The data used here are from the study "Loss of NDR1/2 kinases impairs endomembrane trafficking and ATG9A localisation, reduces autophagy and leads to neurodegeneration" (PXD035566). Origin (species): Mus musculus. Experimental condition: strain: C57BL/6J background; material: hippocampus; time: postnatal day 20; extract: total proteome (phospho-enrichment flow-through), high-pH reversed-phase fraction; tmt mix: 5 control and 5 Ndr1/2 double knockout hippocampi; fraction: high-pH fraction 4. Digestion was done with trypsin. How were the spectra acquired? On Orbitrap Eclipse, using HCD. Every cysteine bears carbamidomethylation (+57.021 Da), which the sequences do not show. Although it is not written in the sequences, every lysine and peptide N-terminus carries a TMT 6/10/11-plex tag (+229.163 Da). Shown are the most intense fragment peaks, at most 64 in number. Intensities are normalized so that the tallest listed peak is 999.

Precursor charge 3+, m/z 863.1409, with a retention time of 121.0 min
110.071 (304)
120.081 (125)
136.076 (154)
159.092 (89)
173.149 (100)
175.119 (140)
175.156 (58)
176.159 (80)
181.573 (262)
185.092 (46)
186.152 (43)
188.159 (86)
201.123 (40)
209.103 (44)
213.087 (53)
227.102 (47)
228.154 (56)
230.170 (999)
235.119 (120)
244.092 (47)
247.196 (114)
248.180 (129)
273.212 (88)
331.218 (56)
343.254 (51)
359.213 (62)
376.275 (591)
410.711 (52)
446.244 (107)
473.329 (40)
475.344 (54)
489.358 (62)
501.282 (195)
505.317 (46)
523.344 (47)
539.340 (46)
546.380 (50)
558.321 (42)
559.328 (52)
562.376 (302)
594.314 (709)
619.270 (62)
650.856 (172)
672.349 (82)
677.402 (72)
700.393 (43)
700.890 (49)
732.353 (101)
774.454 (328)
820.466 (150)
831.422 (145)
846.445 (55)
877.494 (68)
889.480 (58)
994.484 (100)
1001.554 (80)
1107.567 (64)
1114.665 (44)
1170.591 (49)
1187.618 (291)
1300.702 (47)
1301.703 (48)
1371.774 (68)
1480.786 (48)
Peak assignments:
ion	m/z
y1	376.275
y2	475.344
y3	562.376
y4	677.402
y5	774.454
y6	889.480
b8	1001.554
b8^2+	501.282
b10	1187.618
b10^2+	594.314
b11	1300.702
b11^2+	650.856
b12^2+	700.393
b10-NH3	1170.591
immonium W	159.092
tag ion	230.170
b12^2+ iso1	700.890
b11 iso1	1301.703
Leading candidate: GRISVGSDADLVIWDPDSVK
Confidence: near certain, 99%
Formula: C109[13C]8H189N27[15N]2O36
Calculated monoisotopic mass: 2586.4059 Da
Mass error: -1.9 ppm
Cleavages seen: 10 of 19
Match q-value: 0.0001
Precursor neutral mass: 2586.401 Da